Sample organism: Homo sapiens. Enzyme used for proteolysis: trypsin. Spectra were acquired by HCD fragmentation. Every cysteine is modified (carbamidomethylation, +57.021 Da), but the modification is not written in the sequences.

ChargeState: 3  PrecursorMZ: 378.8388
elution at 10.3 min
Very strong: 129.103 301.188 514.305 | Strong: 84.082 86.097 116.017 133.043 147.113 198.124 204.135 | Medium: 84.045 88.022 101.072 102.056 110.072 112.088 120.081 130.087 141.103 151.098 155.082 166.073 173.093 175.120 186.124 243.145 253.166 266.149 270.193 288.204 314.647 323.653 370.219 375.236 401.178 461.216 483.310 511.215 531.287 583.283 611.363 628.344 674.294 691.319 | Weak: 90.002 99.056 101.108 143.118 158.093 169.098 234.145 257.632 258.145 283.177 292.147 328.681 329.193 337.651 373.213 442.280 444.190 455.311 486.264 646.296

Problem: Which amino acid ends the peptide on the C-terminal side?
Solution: Lysine, i.e. K.

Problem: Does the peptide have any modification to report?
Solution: No.

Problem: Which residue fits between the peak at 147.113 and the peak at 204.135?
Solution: Observed 57.022, residue mass 57.021, matched to glycine (G).

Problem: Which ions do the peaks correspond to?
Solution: Imm-E-18 = 84.045 | Imm-K-17 = 84.082 | Imm-L/I = 86.097 | Imm-K = 101.108 | Imm-E = 102.056 | Imm-R-17 = 112.088 | y1-18 = 129.103 | y1-17 = 130.087 | Imm-C(cam) = 133.043 | y1 = 147.113 | y3^2+ = 151.098 | y2-18 = 186.124 | y2 = 204.135 | b2-17 = 253.166 | b4^2+ = 257.632 | b2 = 270.193 | y3-18 = 283.177 | y3 = 301.188 | b5^2+ = 337.651 | int(RED) = 401.178 | y4-17 = 444.190 | y4 = 461.216 | y8^2+ = 511.215 | a5 = 646.296 | b5 = 674.294

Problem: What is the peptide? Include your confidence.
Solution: IREDCCPGK [high, 99%]

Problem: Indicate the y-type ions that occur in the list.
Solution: y1, y2, y3, y4 and y8.

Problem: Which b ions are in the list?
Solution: b2, b4 and b5.

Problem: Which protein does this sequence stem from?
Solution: Leucine--tRNA ligase, cytoplasmic (LARS1, Q9P2J5), residues 1048 to 1056.

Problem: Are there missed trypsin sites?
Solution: The count is 1, after R2.